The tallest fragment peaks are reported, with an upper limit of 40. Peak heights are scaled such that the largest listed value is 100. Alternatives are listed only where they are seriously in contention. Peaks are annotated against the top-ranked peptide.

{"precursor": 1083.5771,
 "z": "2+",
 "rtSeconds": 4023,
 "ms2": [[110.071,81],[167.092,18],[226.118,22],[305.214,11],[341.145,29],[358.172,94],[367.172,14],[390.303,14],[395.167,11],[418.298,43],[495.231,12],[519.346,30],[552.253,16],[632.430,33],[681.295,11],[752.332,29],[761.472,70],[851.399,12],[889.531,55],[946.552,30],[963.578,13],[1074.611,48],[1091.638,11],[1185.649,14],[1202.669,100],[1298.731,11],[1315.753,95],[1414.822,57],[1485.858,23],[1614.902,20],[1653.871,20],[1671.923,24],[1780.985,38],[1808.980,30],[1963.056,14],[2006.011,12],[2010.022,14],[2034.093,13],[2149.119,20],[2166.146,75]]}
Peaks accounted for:
358.172	y4
495.231	y5 +H
552.253	y6 +G
681.295	y7 +E
752.332	y8 +A
851.399	y9 +V
418.298	b1 +[TMTpro]-L
519.346	b2 +T
632.430	b3 +L
761.472	b4 +E
889.531	b5 +Q
946.552	b6 +G
1074.611	b7 +Q
1202.669	b8 +Q
1315.753	b9 +L
1414.822	b10 +V
1485.858	b11 +A
1614.902	b12 +E
1671.923	b13 +G
1808.980	b14 +H
1963.056	b16 +PG
2034.093	b17 +A
341.145	y4-NH3
1185.649	b8-NH3
1298.731	b9-NH3
390.303	a1
1780.985	a14
2166.146	precursor
226.118	int PGA
395.167	int AEGH
110.071	H immonium
305.214	cleaved tag
Candidate peptides:
1. [TMTpro]-LTLEQGQQLVAEGHPGAN, 0.99
Elemental formula: C87[13C]7H153N25[15N]2O31
Calculated monoisotopic mass: 2165.1401 Da
Precursor mass error: -0.2 ppm
Matched intensity: 91%
Cleavages seen: 16 of 17
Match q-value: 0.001
Protein: Spectrin beta chain, non-erythrocytic 2 (Sptbn2, Q9QWN8)
Position in protein: 699-716
Species: Rattus norvegicus
Precursor neutral mass: 2165.140 Da
Cleavage: one end was not made by the enzyme
Residues whose order the peaks leave open: P15-G16

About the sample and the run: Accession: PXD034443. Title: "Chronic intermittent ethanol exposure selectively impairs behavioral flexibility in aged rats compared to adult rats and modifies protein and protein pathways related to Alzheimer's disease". The biological material was derived from Rattus norvegicus. The digesting enzyme was trypsin. MS instrument: Q Exactive HF.